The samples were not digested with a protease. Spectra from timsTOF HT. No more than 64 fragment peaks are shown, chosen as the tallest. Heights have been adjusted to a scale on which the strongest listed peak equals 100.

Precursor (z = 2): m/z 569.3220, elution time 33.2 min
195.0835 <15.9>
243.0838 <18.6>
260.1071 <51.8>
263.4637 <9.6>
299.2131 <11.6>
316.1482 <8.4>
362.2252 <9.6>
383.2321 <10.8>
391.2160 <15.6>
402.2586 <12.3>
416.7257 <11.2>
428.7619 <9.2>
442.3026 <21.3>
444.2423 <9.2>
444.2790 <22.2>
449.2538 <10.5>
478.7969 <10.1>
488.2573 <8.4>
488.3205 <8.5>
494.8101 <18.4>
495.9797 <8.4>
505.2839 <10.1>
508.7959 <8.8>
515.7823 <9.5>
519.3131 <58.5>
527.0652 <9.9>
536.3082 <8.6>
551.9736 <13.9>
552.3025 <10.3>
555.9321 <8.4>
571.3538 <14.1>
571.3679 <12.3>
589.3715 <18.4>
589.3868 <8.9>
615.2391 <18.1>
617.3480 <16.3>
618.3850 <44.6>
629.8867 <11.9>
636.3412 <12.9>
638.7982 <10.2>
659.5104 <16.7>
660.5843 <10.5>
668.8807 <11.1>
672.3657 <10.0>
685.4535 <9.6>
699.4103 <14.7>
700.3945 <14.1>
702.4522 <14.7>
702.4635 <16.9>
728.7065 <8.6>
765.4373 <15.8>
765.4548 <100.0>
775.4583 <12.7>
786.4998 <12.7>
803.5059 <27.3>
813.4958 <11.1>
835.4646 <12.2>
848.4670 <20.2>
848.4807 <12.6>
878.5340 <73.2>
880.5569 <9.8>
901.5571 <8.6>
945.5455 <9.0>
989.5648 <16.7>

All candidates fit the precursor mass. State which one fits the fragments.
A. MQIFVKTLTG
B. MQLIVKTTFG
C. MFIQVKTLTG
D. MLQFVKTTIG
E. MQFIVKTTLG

A, i.e. MQIFVKTLTG.

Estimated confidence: 0.99
Explained peaks: 243.0838 -> b2-NH3+, 260.1071 -> b2+, 383.2321 -> y7++, 391.2160 -> y4+, 442.3026 -> VKTL internal, 444.2790 -> KTLT internal, 488.3205 -> IFVK internal, 519.3131 -> y5+, 618.3850 -> y6+, 765.4548 -> y7+, 848.4670 -> b7+, 878.5340 -> y8+, 989.5648 -> y9-NH3+